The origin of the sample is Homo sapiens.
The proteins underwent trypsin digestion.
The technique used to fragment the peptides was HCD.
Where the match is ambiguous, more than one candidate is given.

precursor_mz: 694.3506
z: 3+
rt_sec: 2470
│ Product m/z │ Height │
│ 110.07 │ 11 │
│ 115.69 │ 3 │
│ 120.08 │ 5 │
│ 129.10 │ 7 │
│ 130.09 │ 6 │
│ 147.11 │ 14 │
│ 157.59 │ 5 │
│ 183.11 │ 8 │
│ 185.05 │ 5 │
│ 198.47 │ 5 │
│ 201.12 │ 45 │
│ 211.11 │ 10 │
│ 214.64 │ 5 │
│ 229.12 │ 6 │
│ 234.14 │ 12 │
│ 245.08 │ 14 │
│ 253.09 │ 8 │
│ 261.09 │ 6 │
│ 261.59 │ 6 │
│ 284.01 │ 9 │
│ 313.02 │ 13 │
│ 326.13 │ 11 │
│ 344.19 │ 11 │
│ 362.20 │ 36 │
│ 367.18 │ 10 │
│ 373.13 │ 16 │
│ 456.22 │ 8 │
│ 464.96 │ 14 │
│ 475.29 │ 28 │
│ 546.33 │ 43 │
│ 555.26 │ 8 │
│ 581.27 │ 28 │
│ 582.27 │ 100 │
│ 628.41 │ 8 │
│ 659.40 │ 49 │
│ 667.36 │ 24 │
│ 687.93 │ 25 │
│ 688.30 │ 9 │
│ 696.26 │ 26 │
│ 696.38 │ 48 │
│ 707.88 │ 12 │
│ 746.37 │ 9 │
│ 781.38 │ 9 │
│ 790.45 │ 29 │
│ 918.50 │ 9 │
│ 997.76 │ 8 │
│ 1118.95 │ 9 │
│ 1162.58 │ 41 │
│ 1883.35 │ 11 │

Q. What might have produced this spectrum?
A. GRMSMKEVDEQMLAIQSK, probability 0.90

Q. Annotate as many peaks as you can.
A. 147.11 -> y1, 234.14 -> y2, 362.20 -> y3, 475.29 -> y4, 546.33 -> y5, 659.40 -> y6, 790.45 -> y7, 918.50 -> y8, 1162.58 -> y10, 582.27 -> b10++, 129.10 -> y1-H2O, 130.09 -> y1-NH3, 344.19 -> y3-H2O, 201.12 -> internal EV-CO, 211.11 -> internal EV-H2O, 229.12 -> internal EV, 245.08 -> internal DE, 373.13 -> internal DEQ

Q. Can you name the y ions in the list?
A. y1, y2, y3, y4, y5, y6, y7, y8 and y10.

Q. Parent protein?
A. Tubulin beta-3 chain (TUBB3, Q13509), residues 319 to 336.

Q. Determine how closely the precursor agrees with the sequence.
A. Against the calculated m/z of 694.3444, the error is +8.9 ppm.